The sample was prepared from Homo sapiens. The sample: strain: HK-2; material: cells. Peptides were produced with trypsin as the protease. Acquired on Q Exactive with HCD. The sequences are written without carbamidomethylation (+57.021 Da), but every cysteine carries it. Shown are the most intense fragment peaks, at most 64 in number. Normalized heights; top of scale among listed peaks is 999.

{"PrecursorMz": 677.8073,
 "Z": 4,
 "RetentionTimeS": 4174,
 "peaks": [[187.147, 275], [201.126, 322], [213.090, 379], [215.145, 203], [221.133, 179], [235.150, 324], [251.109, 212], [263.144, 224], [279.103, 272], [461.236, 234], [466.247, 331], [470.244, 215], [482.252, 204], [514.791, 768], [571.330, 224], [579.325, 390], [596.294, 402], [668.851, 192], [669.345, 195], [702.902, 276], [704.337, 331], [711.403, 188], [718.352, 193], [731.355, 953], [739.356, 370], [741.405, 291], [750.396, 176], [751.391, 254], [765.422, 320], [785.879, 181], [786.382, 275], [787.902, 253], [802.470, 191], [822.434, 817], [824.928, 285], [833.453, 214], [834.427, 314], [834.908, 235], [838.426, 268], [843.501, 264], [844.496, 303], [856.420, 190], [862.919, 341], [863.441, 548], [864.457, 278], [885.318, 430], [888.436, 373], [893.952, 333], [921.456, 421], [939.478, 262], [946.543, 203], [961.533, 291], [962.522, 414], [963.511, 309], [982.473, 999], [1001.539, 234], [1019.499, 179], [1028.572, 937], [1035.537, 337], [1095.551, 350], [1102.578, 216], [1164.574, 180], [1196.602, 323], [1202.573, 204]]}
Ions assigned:
- y4, 466.247
- y5, 579.325
- y12++, 704.337
- b8, 885.318
- y8, 888.436
Interpretation: HTCEQGDGVGPYGWEFHDGLSFGR (prob. 60%)
Precursor neutral mass: 2707.200 Da